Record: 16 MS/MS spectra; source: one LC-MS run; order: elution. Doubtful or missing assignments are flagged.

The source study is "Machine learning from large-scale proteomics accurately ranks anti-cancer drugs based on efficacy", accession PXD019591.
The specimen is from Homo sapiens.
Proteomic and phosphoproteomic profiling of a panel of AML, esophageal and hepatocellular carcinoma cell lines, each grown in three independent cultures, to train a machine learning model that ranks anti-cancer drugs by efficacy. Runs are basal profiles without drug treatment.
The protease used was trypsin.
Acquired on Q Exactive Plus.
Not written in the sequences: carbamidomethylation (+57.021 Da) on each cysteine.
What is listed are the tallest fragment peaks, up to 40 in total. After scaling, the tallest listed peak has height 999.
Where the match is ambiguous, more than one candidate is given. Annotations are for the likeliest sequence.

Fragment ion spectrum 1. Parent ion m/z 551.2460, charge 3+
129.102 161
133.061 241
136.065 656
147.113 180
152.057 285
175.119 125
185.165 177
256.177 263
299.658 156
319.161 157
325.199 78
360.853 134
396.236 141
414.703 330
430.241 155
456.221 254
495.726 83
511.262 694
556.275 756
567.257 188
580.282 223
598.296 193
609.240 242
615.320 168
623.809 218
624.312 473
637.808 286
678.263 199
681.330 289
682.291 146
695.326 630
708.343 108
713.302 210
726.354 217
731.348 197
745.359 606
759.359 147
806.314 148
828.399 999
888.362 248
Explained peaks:
147.113: y(1)
319.161: y(3)
456.221: y(4)
731.348: y(6)
828.399: y(7)
414.703: y(7)^2
256.177: b(2)
609.240: b(5)
129.102: y(1)-H2O
567.257: y(5)-NH3
325.199: b(3)-H3PO4
396.236: b(4)-H3PO4
511.262: b(5)-H3PO4
598.296: b(6)-H3PO4
678.263: b(6)-H2O
726.354: b(7)-H3PO4
806.314: b(7)-H2O
682.291: internal PFQHGD
Candidate peptides: {"RVS[+79.9663]ADSQPFQHGDK": "secure"}
PTMs: phosphorylation on S3; Elemental formula: C66H103N22O26P

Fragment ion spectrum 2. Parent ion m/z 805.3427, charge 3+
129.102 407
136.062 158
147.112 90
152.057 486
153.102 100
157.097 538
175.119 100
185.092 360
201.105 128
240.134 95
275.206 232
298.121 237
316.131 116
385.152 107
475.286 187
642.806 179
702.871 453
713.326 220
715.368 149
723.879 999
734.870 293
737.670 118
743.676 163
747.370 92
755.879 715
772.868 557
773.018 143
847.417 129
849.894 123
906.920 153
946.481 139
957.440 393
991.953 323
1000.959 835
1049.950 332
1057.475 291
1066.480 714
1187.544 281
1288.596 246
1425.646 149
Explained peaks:
147.112: y(1)
275.206: y(2)
475.286: y(4)
847.417: y(7)
946.481: y(8)
1049.950: y(19)^2
185.092: b(2)
316.131: b(3)
129.102: y(1)-H2O
1187.544: y(11)-H3PO4
1288.596: y(12)-H3PO4
1425.646: y(13)-H3PO4
713.326: y(13)-H3PO4^2
849.894: y(16)-H3PO4^2
906.920: y(17)-H3PO4^2
957.440: y(18)-H3PO4^2
1000.959: y(19)-H3PO4^2
1066.480: y(20)-H3PO4^2
298.121: b(3)-H2O
385.152: b(4)-H2O
157.097: a(2)
Candidate peptides: {"SPMSTNSSVHTGS[+79.9663]DVEQDAEKK": "probable", "SPMSTNSSVHT[+79.9663]GSDVEQDAEKK": "outside chance"}
Localization is not certain.
PTMs: phosphorylation on S13; Elemental formula: C93H153N28O43PS

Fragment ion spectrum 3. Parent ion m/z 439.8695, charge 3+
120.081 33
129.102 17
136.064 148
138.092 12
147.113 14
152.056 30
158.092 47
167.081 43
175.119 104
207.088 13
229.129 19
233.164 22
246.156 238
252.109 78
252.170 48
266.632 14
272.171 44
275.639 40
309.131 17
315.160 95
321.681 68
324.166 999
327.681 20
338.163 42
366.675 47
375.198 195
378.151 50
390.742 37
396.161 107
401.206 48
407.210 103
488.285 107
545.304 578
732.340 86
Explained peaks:
175.119: y(1)
246.156: y(2)
375.198: y(3)
488.285: y(4)
545.304: y(5)
321.681: y(6)^2
252.109: b(2)
309.131: b(3)
396.161: b(4)
158.092: y(1)-NH3
229.129: y(2)-NH3
378.151: b(4)-H2O
338.163: b(7)-H3PO4^2
732.340: b(8)-H3PO4
366.675: b(8)-H3PO4^2
407.210: prec-H3PO4^3
Candidate peptides: {"HNGSLS[+79.9663]PGLEAR": "probable"}
PTMs: phosphorylation on S6; Elemental formula: C51H85N18O21P

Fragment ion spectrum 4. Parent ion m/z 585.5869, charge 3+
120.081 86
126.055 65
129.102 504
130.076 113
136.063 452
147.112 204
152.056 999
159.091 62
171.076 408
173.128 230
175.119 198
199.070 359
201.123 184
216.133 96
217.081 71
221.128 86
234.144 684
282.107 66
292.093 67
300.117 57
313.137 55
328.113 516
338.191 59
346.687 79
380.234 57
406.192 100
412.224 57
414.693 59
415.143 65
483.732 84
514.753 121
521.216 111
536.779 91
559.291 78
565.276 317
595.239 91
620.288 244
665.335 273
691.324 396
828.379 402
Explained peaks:
147.112: y(1)
234.144: y(2)
406.192: y(4)
521.216: y(5)
620.288: y(6)
691.324: y(7)
828.379: y(8)
414.693: y(8)^2
514.753: y(10)^2
565.276: y(11)^2
665.335: y(13)^2
129.102: y(1)-H2O
216.133: y(2)-H2O
199.070: b(2)-H3PO4
328.113: b(3)-H3PO4
415.143: b(4)-H3PO4
483.732: b(9)-H3PO4^2
173.128: internal SL-CO
201.123: internal SL
217.081: internal ES
Candidate peptides: {"S[+79.9663]EESLTSLHAVDGDSK": "secure"}
PTMs: phosphorylation on S1; Elemental formula: C68H112N19O33P

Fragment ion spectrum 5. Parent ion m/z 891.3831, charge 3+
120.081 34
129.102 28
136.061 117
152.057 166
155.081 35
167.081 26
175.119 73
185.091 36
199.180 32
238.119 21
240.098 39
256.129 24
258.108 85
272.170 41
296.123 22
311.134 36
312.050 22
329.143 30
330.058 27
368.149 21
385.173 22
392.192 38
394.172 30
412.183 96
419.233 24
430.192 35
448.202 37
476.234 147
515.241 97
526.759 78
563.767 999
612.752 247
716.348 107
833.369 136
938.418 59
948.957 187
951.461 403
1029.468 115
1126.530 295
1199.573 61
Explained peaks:
175.119: y(1)
392.192: y(6)^2
951.461: y(8)
476.234: y(8)^2
526.759: y(9)^2
1199.573: y(10)
948.957: y(17)^2
258.108: b(3)-H3PO4
120.081: F immonium
Candidate peptides: {"TSS[+79.9663]PRS[+79.9663]PPSSSEIFTPAHEENVR": "uncertain", "TS[+79.9663]SPRS[+79.9663]PPSSSEIFTPAHEENVR": "outside chance", "T[+79.9663]SSPRS[+79.9663]PPSSSEIFTPAHEENVR": "outside chance"}
Localization is not certain.

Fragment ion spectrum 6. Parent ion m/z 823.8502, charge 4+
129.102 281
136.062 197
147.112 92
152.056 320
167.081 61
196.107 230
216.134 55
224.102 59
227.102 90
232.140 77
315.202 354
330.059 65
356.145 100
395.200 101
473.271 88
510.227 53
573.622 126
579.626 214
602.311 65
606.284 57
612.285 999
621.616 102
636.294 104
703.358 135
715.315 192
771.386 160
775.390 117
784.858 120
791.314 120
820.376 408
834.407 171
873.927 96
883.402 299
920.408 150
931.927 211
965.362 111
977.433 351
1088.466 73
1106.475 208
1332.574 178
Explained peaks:
147.112: y(1)
315.202: y(3)
473.271: y(5)
602.311: y(6)
703.358: y(7)
920.408: y(9)
977.433: y(10)
1106.475: y(11)
1332.574: y(13)
715.315: y(14)^2
216.134: b(2)
636.294: b(11)^2
784.858: b(14)^2
820.376: b(15)^2
129.102: y(1)-H2O
1088.466: y(11)-H2O
771.386: b(15)-H3PO4^2
883.402: b(17)-H3PO4^2
931.927: b(18)-H3PO4^2
227.102: internal PE
356.145: internal PEE
Candidate peptides: {"KSS[+79.9663]FNVSDVARPEAAGS[+79.9663]PPEEGGCTEGTPAK": "uncertain", "KSSFNVS[+79.9663]DVARPEAAGS[+79.9663]PPEEGGCTEGTPAK": "outside chance", "KS[+79.9663]SFNVSDVARPEAAGS[+79.9663]PPEEGGCTEGTPAK": "outside chance"}
Localization is not certain.

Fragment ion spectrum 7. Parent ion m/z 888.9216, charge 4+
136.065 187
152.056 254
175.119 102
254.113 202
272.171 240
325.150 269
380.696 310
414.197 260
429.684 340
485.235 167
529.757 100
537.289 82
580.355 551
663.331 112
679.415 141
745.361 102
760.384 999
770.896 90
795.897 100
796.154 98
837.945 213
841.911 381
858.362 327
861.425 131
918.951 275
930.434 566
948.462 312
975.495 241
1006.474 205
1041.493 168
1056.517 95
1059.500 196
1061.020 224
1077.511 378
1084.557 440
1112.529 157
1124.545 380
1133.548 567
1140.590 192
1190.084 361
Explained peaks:
175.119: y(1)
272.171: y(2)
537.289: y(5)
858.362: y(8)
429.684: y(8)^2
841.911: b(14)^2
918.951: b(16)^2
975.495: b(17)^2
1133.548: b(21)^2
1190.084: b(22)^2
663.331: y(7)-H3PO4
760.384: y(8)-H3PO4
380.696: y(8)-H3PO4^2
861.425: y(9)-H3PO4
948.462: y(10)-H3PO4
580.355: b(5)-H3PO4
1084.557: b(21)-H3PO4^2
1124.545: b(21)-H2O^2
414.197: internal QSTP
Candidate peptides: {"LLRQS[+79.9663]PPLPGREEEPGLGDSGIQSTPGS[+79.9663]GHAPR": "probable"}
PTMs: phosphorylation on S5 and phosphorylation on S28; Elemental formula: C144H236N46O55P2

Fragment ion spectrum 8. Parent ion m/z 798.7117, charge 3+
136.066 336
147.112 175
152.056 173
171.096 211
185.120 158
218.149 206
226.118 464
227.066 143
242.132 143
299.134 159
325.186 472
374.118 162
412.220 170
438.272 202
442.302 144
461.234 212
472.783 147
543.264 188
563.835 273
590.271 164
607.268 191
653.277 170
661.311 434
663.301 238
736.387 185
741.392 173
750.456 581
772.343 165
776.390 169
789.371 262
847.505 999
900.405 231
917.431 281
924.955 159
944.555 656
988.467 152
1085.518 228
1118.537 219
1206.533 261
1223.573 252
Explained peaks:
147.112: y(1)
218.149: y(2)
461.234: y(4)
590.271: y(5)
661.311: y(6)
789.371: y(7)
917.431: y(8)
988.467: y(9)
1085.518: y(10)
543.264: y(10)^2
772.343: y(7)-NH3
900.405: y(8)-NH3
412.220: b(5)-H3PO4
325.186: internal PQV
438.272: internal PQVL
Candidate peptides: {"LGS[+79.9663]TAPQVLSTSSPAQQAENEAK": "outside chance", "LGST[+79.9663]APQVLSTSSPAQQAENEAK": "outside chance", "LGSTAPQVLSTSS[+79.9663]PAQQAENEAK": "outside chance", "LGSTAPQVLS[+79.9663]TSSPAQQAENEAK": "outside chance"}
Localization is not certain.

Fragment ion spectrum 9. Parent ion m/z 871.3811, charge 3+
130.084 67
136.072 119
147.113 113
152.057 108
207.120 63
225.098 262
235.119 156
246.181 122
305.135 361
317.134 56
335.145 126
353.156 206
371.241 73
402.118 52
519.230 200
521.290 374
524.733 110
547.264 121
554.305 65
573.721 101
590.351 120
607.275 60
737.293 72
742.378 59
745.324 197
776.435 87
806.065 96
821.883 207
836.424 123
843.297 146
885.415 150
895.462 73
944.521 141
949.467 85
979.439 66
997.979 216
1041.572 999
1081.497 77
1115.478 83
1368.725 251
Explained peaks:
147.113: y(1)
246.181: y(2)
590.351: y(6)
776.435: y(7)
944.521: y(9)
1041.572: y(10)
521.290: y(10)^2
1368.725: y(13)
885.415: y(16)^2
225.098: b(2)
353.156: b(3)
843.297: b(7)
130.084: y(1)-NH3
836.424: y(16)-H3PO4^2
949.467: y(18)-H3PO4^2
1081.497: y(20)-H3PO4^2
335.145: b(3)-H2O
519.230: b(5)-H3PO4
745.324: b(7)-H3PO4
979.439: b(9)-H3PO4
573.721: b(10)-H3PO4^2
737.293: b(13)-H3PO4^2
235.119: internal PH
402.118: internal PHS[+79.9663]
Candidate peptides: {"HSQPS[+79.9663]PEPHS[+79.9663]PTEPPAWGSSIVK": "secure"}
PTMs: phosphorylation on S5 and phosphorylation on S10; Elemental formula: C109H164N30O41P2

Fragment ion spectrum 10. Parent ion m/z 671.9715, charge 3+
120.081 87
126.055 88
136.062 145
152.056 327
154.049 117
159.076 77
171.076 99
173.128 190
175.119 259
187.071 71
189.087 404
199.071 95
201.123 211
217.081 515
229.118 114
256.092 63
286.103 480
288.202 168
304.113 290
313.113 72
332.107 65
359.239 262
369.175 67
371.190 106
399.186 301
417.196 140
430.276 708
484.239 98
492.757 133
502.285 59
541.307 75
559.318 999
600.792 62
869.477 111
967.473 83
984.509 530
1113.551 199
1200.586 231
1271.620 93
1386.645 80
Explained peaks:
175.119: y(1)
288.202: y(2)
359.239: y(3)
430.276: y(4)
559.318: y(5)
217.081: b(2)
304.113: b(3)
417.196: b(4)
541.307: y(5)-H2O
869.477: y(8)-H3PO4
984.509: y(9)-H3PO4
492.757: y(9)-H3PO4^2
1113.551: y(10)-H3PO4
1200.586: y(11)-H3PO4
600.792: y(11)-H3PO4^2
1271.620: y(12)-H3PO4
1386.645: y(13)-H3PO4
199.071: b(2)-H2O
286.103: b(3)-H2O
399.186: b(4)-H2O
189.087: a(2)
159.076: internal AS
173.128: internal SL-CO
187.071: internal DA
201.123: internal SL
229.118: internal ID
332.107: internal SED
371.190: internal QLE
Candidate peptides: {"SESLIDASEDS[+79.9663]QLEAAIR": "secure"}
PTMs: phosphorylation on S11; Elemental formula: C79H133N22O37P

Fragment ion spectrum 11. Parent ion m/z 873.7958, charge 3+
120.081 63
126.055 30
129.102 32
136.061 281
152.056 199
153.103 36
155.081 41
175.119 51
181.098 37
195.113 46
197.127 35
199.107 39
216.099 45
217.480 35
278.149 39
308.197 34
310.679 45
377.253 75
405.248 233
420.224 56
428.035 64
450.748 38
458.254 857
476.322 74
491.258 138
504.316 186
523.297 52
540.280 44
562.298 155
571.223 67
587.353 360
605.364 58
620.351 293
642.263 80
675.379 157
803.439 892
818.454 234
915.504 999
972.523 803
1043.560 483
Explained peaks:
175.119: y(1)
523.297: y(5)
620.351: y(6)
310.679: y(6)^2
818.454: y(8)
915.504: y(9)
458.254: y(9)^2
972.523: y(10)
1043.560: y(11)
181.098: b(2)-H3PO4
278.149: b(3)-H3PO4
420.224: b(5)-H3PO4
491.258: b(6)-H3PO4
571.223: b(6)-H2O
562.298: b(7)-H3PO4
642.263: b(7)-H2O
675.379: b(8)-H3PO4
803.439: b(10)-H3PO4
155.081: internal GP
195.113: internal PP
199.107: internal PT
308.197: internal PPL
405.248: internal PPPL
504.316: internal PPPLV
605.364: internal PPPLVT
Candidate peptides: {"T[+79.9663]PPAAAALGAPPPLVTAAGPPTPPGPPR": "secure"}
PTMs: phosphorylation on T1; Elemental formula: C117H188N31O35P

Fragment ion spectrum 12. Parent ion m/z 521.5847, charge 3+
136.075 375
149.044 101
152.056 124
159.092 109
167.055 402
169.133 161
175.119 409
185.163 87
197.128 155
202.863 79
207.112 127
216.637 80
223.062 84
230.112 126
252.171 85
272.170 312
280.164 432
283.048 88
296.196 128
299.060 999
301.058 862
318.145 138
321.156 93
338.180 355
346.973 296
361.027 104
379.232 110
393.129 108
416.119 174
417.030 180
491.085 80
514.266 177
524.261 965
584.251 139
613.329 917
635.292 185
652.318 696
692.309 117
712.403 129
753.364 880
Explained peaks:
175.119: y(1)
338.180: y(2)
524.261: y(3)
652.318: y(4)
753.364: y(5)
416.119: b(3)
321.156: y(2)-NH3
635.292: y(4)-NH3
318.145: b(3)-H3PO4
514.266: b(5)-H3PO4
613.329: b(6)-H3PO4
712.403: b(7)-H3PO4
207.112: a(2)
169.133: internal PV-CO
197.128: internal PV
230.112: internal TQ
296.196: internal PVV
136.075: Y immonium
159.092: W immonium
Candidate peptides: {"AYT[+79.9663]PVVVTQWYR": "secure"}
PTMs: phosphorylation on T3; Elemental formula: C71H104N17O21P

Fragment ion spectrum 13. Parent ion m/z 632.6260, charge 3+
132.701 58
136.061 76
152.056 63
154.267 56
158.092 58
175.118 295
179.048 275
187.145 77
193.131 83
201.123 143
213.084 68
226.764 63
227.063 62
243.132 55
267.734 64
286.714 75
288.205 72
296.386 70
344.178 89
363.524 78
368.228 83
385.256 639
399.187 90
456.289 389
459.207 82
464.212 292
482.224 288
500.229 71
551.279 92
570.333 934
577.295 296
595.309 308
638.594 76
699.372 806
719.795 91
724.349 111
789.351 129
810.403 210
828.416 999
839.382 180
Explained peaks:
175.118: y(1)
288.205: y(2)
385.256: y(3)
193.131: y(3)^2
456.289: y(4)
570.333: y(5)
699.372: y(6)
828.416: y(7)
158.092: y(1)-NH3
368.228: y(3)-NH3
810.403: y(7)-H2O
399.187: b(4)-H3PO4
500.229: b(5)-H3PO4
201.123: internal SL
243.132: internal LE
344.178: internal LET
459.207: internal TLED
Candidate peptides: {"S[+79.9663]SLETLEDIEENAPLR": "uncertain", "SS[+79.9663]LETLEDIEENAPLR": "uncertain", "SSLET[+79.9663]LEDIEENAPLR": "outside chance"}
Localization is not certain.

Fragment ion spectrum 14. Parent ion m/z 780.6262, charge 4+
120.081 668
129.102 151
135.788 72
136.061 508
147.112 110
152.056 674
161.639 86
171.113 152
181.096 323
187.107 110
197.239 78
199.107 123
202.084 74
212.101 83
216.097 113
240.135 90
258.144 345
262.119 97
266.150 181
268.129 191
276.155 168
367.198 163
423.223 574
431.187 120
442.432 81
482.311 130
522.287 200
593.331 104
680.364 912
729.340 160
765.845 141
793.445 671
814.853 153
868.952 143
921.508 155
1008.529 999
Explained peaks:
147.112: y(1)
276.155: y(2)
423.223: y(3)
522.287: y(4)
593.331: y(5)
680.364: y(6)
793.445: y(7)
921.508: y(8)
1008.529: y(9)
262.119: b(2)
814.853: b(15)^2
129.102: y(1)-H2O
258.144: y(2)-H2O
765.845: b(15)-H3PO4^2
171.113: internal AV
181.096: internal PT-H2O
187.107: internal VS
199.107: internal PT
216.097: internal SQ
120.081: F immonium
Candidate peptides: {"FNGS[+79.9663]TEALDKLDADAVSPTVSQLSAVFEK": "uncertain", "FNGSTEALDKLDADAVS[+79.9663]PTVSQLSAVFEK": "outside chance", "FNGST[+79.9663]EALDKLDADAVSPTVSQLSAVFEK": "outside chance"}
Localization is not certain.

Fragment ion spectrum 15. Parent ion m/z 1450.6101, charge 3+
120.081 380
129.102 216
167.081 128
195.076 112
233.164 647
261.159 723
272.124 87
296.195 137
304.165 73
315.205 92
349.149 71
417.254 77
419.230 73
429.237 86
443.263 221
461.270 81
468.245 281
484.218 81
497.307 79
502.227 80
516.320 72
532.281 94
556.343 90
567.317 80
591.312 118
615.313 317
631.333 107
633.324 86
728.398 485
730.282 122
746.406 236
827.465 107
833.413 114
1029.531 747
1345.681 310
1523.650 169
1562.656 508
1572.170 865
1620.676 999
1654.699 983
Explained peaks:
419.230: y(4)
591.312: y(6)
833.413: y(8)
1029.531: y(10)
1345.681: y(13)
261.159: b(2)
461.270: b(4)
746.406: b(7)
129.102: y(1)-H2O
1523.650: y(27)-H3PO4^2
1572.170: y(28)-H3PO4^2
443.263: b(4)-H2O
556.343: b(5)-H2O
728.398: b(7)-H2O
827.465: b(8)-H2O
233.164: a(2)
272.124: internal DGV
120.081: F immonium
Candidate peptides: {"FIVTLDGVPS[+79.9663]PPGYMS[+79.9663]DQEEDMCFEGMKPVNQTAASNK": "favoured", "FIVTLDGVPS[+79.9663]PPGY[+79.9663]MSDQEEDMCFEGMKPVNQTAASNK": "outside chance"}
Localization is not certain.

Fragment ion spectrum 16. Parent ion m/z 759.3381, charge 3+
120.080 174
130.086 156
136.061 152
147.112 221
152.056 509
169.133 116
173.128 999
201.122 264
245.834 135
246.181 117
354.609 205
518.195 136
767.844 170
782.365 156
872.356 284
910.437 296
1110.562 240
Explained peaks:
147.112: y(1)
246.181: y(2)
782.365: y(6)
910.437: y(7)
1110.562: y(9)
201.122: b(2)
130.086: y(1)-NH3
872.356: b(9)-H3PO4
173.128: a(2)
120.080: F immonium
Candidate peptides: {"SLDSDLS[+79.9663]DGPVTVQEFMEVK": "uncertain", "SLDS[+79.9663]DLSDGPVTVQEFMEVK": "uncertain"}
Localization is not certain.